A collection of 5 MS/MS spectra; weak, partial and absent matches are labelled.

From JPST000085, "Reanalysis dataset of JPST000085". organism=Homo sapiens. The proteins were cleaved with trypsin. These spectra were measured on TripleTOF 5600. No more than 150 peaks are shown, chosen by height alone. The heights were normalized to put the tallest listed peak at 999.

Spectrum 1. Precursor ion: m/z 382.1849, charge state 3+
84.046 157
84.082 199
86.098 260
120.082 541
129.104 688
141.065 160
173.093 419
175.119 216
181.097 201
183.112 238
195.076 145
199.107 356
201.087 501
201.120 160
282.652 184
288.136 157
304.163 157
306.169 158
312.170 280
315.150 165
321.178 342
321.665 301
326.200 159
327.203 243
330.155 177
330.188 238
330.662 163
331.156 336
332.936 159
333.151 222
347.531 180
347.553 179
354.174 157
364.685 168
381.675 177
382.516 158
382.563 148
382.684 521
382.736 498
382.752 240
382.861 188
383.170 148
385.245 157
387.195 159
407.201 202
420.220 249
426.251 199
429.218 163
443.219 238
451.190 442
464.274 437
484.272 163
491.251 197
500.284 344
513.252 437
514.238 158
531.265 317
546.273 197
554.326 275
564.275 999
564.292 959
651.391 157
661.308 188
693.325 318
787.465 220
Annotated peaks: none made
Sequence: not identified
Measured neutral mass: 1143.533 Da

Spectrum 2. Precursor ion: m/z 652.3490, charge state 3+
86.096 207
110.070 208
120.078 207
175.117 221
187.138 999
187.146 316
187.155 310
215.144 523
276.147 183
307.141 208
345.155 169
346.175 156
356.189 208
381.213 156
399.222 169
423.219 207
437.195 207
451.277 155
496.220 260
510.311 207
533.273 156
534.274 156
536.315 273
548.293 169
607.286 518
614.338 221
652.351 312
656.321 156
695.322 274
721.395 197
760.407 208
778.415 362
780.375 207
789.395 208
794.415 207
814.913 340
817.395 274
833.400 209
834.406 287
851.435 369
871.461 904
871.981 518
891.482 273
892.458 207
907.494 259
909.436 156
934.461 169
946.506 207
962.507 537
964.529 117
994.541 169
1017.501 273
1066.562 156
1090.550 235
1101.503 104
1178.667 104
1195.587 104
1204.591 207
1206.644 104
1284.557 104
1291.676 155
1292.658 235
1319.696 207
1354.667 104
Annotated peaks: none made
Sequence: no confident match
Measured neutral mass: 1954.025 Da

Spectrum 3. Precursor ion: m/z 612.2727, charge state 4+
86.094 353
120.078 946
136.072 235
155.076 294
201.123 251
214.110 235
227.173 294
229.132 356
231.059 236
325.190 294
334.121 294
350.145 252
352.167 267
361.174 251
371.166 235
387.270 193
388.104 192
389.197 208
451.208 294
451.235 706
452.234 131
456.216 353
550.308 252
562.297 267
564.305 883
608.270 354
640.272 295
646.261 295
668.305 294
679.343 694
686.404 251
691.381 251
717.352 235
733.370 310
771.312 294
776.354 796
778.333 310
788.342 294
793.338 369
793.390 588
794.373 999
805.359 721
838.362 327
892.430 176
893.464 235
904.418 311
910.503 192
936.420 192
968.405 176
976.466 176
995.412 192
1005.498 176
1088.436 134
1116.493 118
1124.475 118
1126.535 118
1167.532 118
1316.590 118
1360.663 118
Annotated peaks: none made
Sequence: unidentified
Measured neutral mass: 2445.062 Da

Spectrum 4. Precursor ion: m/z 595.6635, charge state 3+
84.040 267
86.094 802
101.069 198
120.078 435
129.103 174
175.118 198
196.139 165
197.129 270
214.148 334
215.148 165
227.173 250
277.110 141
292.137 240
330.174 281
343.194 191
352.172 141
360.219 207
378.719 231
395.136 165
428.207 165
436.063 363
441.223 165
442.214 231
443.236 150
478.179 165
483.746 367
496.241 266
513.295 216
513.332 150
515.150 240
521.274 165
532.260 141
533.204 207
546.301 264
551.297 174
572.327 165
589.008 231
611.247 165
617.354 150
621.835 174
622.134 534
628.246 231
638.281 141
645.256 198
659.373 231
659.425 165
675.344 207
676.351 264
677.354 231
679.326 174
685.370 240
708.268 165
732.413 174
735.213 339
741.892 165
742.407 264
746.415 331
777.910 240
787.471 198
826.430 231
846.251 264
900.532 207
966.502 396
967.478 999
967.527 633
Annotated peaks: none made
Sequence: unassigned
Measured neutral mass: 1783.969 Da

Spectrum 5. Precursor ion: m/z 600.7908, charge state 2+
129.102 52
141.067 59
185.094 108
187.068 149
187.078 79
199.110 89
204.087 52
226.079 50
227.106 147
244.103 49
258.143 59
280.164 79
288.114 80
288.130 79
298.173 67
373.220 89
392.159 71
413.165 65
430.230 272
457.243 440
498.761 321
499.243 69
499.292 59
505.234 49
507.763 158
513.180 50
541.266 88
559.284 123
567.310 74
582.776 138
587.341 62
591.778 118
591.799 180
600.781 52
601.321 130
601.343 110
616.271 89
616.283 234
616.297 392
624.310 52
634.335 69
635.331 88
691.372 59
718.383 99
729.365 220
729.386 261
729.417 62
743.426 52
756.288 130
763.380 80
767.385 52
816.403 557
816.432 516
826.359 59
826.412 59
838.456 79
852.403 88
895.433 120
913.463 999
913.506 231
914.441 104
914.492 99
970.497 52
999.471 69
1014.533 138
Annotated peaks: 129.102 is y1-18, 187.068 is b2, 199.110 is internal TP, 258.143 is y2-18, 288.114 is b3, 413.165 is internal EGPE, 430.230 is y4, 457.243 is y9(2+), 498.761 is y10-18(2+), 499.243 is y10-17(2+), 507.763 is y10(2+), 541.266 is y5-18, 591.778 is precursor-18(2+), 616.297 is y6, 624.310 is b7-18, 729.386 is y7, 816.403 is y8, 913.463 is y9
Sequence: ADTPSLGEGPEK, fairly confident
Modified residues: none
Molecular formula: C50H81N13O21
Precursor error: +0.0 ppm
Measured neutral mass: 1199.567 Da